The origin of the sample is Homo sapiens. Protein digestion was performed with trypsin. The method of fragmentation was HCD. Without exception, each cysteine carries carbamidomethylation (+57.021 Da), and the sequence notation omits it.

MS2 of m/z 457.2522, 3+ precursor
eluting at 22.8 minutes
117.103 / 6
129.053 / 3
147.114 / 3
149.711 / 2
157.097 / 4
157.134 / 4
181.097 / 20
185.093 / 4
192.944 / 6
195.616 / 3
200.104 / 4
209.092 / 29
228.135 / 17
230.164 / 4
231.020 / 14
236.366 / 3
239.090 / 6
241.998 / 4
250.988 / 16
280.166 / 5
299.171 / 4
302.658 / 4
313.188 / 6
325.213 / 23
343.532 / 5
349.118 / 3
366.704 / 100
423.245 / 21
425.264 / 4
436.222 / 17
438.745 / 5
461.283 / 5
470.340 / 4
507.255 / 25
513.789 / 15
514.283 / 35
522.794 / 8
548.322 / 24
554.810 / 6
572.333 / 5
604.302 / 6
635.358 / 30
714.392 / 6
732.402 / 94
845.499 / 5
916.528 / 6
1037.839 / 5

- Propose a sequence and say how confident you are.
  EPVQALPSSASRK
Posterior probability: 99%

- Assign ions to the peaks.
  - 147.114: y(1)
- 157.097: PS-CO internal
- 185.093: PS internal
- 200.104: QA internal
- 209.092: b(2)-H2O
- 228.135: VQ internal
- 299.171: VQA internal
- 313.188: QAL internal
- 366.704: y(7)^2
- 423.245: y(8)^2
- 436.222: b(4)-H2O
- 461.283: y(4)
- 507.255: b(5)-H2O
- 513.789: y(10)-H2O^2
- 514.283: y(10)-NH3^2
- 522.794: y(10)^2
- 548.322: y(5)
- 572.333: y(11)^2
- 635.358: y(6)
- 714.392: y(7)-H2O
- 732.402: y(7)
- 845.499: y(8)
- 916.528: y(9)

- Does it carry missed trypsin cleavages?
  1 missed: after R12.